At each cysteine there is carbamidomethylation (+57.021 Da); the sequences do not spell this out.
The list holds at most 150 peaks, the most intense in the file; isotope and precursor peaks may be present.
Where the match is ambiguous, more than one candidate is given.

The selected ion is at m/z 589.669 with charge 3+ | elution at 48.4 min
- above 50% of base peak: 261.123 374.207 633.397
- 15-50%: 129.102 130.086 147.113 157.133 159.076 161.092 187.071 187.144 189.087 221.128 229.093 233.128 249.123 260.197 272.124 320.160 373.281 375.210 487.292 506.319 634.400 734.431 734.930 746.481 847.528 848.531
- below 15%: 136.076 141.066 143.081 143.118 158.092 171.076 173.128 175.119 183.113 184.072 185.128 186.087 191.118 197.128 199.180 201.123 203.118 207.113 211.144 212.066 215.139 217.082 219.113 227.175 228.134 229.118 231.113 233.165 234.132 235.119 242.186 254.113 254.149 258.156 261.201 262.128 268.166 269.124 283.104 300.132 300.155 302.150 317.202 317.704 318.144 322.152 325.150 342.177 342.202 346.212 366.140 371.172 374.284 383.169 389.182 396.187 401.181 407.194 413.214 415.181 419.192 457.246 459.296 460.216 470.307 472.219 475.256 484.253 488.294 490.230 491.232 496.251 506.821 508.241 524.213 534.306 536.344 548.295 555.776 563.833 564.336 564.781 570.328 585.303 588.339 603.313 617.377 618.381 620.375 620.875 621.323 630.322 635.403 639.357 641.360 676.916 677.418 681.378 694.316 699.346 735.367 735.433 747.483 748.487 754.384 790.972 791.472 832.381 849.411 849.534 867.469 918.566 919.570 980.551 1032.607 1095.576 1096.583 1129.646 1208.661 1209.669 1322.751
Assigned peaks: 129.102 is y1-H2O, 130.086 is y1-NH3, 147.113 is y1, 159.076 is a2, 187.071 is b2, 187.144 is y3 2+, 242.186 is y2-H2O, 260.197 is y2, 261.201 is y2 isotope, 268.166 is int. PGL, 269.124 is int. NPG, 300.155 is b3, 342.202 is int. LDL, 373.281 is y3, 374.284 is y3 isotope, 415.181 is b4, 506.319 is y9 2+, 506.821 is y9 2+ isotope, 555.776 is b10-NH3 2+, 563.833 is y10 2+, 564.336 is y10 2+ isotope, 620.375 is y11 2+, 620.875 is y11 2+ isotope, 676.916 is y12 2+, 677.418 is y12 2+ isotope, 734.431 is y13 2+, 734.930 is y13 2+ isotope, 735.433 is y13 2+ 2nd isotope, 790.972 is y14 2+, 791.472 is y14 2+ isotope
First choice: DALDLIDTRNPGLILK
Estimated probability: 0.90
Mods: none
Molecular formula: C78H135N21O25
Calculated mass: 1765.9938 Da
Protein: Single-stranded-DNA-specific exonuclease RecJ (recJ, B6EMX0)
Position in protein: 408-423
Measured neutral mass: 1765.985 Da
Likely interfering peptide: TSTFALNNATLPYIIK (3+, m/z 589.66): 189.087 is b2, 508.241 is b5, 536.344 is y4, 621.323 is b6, 633.397 is y5, 735.367 is b7, 746.481 is y6, 847.528 is y7, 849.411 is b8, 918.566 is y8, 1032.607 is y9

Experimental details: Species: Aliivibrio salmonicida LFI1238. Sample conditions: strain: LFI1238; medium: minimal medium with 1% beta-chitin as sole carbon source; time: mid-exponential phase. Proteins were proteolysed with trypsin. The instrument was Q Exactive, and the fragmentation method was HCD.